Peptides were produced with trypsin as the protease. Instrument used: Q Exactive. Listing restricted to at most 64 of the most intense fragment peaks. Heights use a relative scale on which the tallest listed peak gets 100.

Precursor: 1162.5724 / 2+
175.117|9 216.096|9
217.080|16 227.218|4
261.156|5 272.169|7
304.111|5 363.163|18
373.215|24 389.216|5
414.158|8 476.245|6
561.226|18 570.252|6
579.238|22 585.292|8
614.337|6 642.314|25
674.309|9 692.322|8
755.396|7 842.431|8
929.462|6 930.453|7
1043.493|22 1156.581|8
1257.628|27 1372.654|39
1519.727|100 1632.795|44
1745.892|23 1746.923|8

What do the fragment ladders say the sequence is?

The precursor ion at m/z 1162.5724 carries charge 2+, so its neutral mass is 2323.130 Da.

y series, read from the C-terminus, starting from water plus a proton (19.018):
y1 175.117: +156.099 = R
y2 272.169: +97.052 = P
y3 373.215: +101.046 = T
y5 585.292: +212.077 = a gap, perhaps D + P
y6 642.314: +57.022 = G
y7 755.396: +113.082 = L/I
y8 842.431: +87.035 = S
y9 929.462: +87.031 = S
y10 1043.493: +114.031 = N
y11 1156.581: +113.088 = L/I
y12 1257.628: +101.047 = T
y13 1372.654: +115.026 = D
y14 1519.727: +147.073 = F
y15 1632.795: +113.068 = L/I
y16 1745.892: +113.097 = L/I
MH+ minus the last y ion: 578.25 = a stretch of undetermined residues

b-ion series, N-terminus onward, starting at 1.007 (a proton):
b2 217.080: +216.073 = a gap, perhaps D + T, or E + S
b3 304.111: +87.031 = S
b5 579.238: +275.127 = a gap, perhaps F + Q, or K + M(+15.99)
b6 692.322: +113.084 = L/I

Partial sequence: (216.073 Da)S(275.127 Da)LLFDTLNSSLG(212.077 Da)TPR. Read L as L or I.

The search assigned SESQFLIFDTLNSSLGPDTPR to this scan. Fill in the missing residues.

216.073 Da is SE, whose residues add up to 216.075.
275.127 Da is QF, whose residues add up to 275.127.
212.077 Da is PD, whose residues add up to 212.080.
The peptide's calculated mass is 2323.133 Da.

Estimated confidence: secure, 99%
Fragment assignments: {"175.117": "y1+", "216.096": "int(SQ)", "217.080": "b2+", "261.156": "int(FL)", "272.169": "y2+", "304.111": "b3+", "363.163": "int(SQF)", "373.215": "y3+", "389.216": "int(QFL)", "414.158": "b4-H2O+", "476.245": "int(SQFL)", "561.226": "b5-H2O+", "579.238": "b5+", "585.292": "y5+", "642.314": "y6+", "674.309": "b6-H2O+", "692.322": "b6+", "755.396": "y7+", "842.431": "y8+", "929.462": "y9+", "1043.493": "y10+", "1156.581": "y11+", "1257.628": "y12+", "1372.654": "y13+", "1519.727": "y14+", "1632.795": "y15+", "1745.892": "y16+"}